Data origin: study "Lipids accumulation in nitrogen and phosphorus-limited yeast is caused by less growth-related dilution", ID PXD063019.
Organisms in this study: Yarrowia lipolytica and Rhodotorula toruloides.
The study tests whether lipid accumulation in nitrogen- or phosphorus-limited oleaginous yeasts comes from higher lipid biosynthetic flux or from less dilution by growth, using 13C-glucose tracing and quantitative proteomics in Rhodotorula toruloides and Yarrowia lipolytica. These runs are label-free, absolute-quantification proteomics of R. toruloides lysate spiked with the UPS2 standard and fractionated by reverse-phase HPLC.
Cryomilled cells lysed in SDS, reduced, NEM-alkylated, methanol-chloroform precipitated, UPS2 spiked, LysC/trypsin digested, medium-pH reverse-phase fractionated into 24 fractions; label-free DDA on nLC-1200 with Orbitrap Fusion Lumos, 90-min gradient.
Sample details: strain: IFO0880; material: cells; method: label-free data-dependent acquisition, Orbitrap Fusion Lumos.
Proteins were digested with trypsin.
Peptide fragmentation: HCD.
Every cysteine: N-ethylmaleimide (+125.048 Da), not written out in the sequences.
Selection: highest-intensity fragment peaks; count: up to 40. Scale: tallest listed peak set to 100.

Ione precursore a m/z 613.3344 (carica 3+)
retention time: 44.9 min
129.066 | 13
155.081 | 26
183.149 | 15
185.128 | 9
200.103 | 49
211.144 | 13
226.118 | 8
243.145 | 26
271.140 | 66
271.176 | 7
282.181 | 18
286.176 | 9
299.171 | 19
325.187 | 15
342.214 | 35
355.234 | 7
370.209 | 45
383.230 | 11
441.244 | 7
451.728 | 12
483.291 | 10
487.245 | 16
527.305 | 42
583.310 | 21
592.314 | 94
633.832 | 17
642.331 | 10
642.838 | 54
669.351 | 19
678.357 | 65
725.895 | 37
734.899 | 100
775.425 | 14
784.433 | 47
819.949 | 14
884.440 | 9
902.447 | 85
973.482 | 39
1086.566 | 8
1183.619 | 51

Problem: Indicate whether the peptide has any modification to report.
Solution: No reportable modification.

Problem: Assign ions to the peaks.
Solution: b2 129.066 | internal-PI-CO 183.149 | internal-IA 185.128 | b3 200.103 | internal-PI 211.144 | a4 243.145 | b4 271.140 | internal-PIA 282.181 | internal-IAT 286.176 | internal-GAAV 299.171 | a5 342.214 | internal-AAVI 355.234 | b5 370.209 | internal-IATP 383.230 | y7 2+ 451.728 | b6 483.291 | y8 2+ 487.245 | y4 527.305 | y10-H2O 2+ 583.310 | y10 2+ 592.314 | y11-H2O 2+ 633.832 | y5 642.331 | y11 2+ 642.838 | y12-H2O 2+ 669.351 | y12 2+ 678.357 | y13-H2O 2+ 725.895 | y13 2+ 734.899 | y14-H2O 2+ 775.425 | y14 2+ 784.433 | y15 2+ 819.949 | y7-H2O 884.440 | y7 902.447 | y8 973.482 | y9 1086.566 | y10 1183.619

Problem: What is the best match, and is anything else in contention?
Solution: AGAAVIATPIAPYDHSRK
Conf.: 99%
Not ruled out: none close

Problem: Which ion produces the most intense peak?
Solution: The ion y13 2+ accounts for m/z 734.899: the last 13 residues (IATPIAPYDHSRK), charge 2+.

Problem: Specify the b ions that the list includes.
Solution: b2, b3, b4, b5 and b6.